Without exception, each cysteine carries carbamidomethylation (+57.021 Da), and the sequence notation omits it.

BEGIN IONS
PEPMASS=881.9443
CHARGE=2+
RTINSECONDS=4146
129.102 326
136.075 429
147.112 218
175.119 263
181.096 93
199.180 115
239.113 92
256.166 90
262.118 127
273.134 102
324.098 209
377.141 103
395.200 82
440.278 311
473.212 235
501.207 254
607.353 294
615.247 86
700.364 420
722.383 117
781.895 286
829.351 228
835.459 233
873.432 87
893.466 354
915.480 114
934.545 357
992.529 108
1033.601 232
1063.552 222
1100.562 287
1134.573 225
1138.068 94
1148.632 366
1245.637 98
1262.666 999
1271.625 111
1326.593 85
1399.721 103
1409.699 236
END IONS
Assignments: y11+ = 1262.67, immonium Y = 136.08, y12++ = 700.36, y10+ = 1148.63, y8+ = 934.55, y5+ = 607.35, y13++ = 781.90, y1+ = 175.12, b4+ = 501.21, a4+ = 473.21, y7+ = 835.46, y9+ = 1033.60, b7+ = 829.35, y6+ = 722.38, y12+ = 1399.72, y11-NH3+ = 1245.64, prec-NH3++ = 873.43, b5+ = 615.25, y3+ = 395.20
Call: AEYHNDVVLDIVGYR
Reliability: almost certain
Formula: C79H119N21O25 | Calculated monoisotopic mass: 1761.8686 Da | Mass error: +3.1 ppm | Bond coverage: 11 of 14 | Source protein: 2-oxoglutarate dehydrogenase, mitochondrial (A0A7M7QGC6) | Protein's organism: Nasonia vitripennis

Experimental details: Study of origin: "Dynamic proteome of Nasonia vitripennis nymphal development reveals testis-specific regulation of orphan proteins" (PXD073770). Sampled organism(s): Nasonia vitripennis. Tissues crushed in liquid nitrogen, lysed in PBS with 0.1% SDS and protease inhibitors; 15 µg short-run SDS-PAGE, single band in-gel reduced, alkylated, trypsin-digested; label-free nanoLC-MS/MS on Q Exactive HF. Proteins were proteolysed with trypsin. Acquired on Q Exactive HF.